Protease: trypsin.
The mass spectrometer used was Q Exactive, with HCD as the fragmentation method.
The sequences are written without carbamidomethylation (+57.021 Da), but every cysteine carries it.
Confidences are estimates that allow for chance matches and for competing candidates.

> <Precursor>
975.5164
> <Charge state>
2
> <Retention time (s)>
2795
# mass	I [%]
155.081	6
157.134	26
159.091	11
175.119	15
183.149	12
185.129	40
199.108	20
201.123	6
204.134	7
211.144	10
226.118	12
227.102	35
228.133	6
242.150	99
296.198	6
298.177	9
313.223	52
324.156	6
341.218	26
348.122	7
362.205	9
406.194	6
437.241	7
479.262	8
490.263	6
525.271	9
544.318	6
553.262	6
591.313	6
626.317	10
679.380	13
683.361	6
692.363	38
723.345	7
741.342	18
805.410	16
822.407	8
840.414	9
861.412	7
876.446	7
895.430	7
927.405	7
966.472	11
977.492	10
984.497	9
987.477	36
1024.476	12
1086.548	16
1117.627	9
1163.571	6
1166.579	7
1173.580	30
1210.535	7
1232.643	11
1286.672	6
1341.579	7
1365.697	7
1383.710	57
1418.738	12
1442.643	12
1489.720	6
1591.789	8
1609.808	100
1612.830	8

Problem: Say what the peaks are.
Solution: 204.134 -> y2, 362.205 -> y4, 525.271 -> y5, 626.317 -> y6, 741.342 -> y7, 840.414 -> y8, 987.477 -> y9, 1086.548 -> y10, 1173.580 -> y11, 1286.672 -> y12, 1383.710 -> y13, 692.363 -> y13^2, 1609.808 -> y15, 805.410 -> y15^2, 185.129 -> b2, 242.150 -> b3, 341.218 -> b4, 822.407 -> y8-H2O, 1365.697 -> y13-H2O, 683.361 -> y13-H2O^2, 1591.789 -> y15-H2O, 157.134 -> a2, 313.223 -> a4, 183.149 -> internal-PL-CO, 199.108 -> internal-PE-CO, 201.123 -> internal-LS, 211.144 -> internal-PL, 227.102 -> internal-PE, 298.177 -> internal-PLS, 324.156 -> internal-PEP, 437.241 -> internal-PEPL, 544.318 -> internal-PLSVF

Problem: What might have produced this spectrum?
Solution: AIGVPEPLSVFVDTYGTGK
Confidence in the match: 0.99

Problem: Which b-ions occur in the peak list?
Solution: b2, b3 and b4.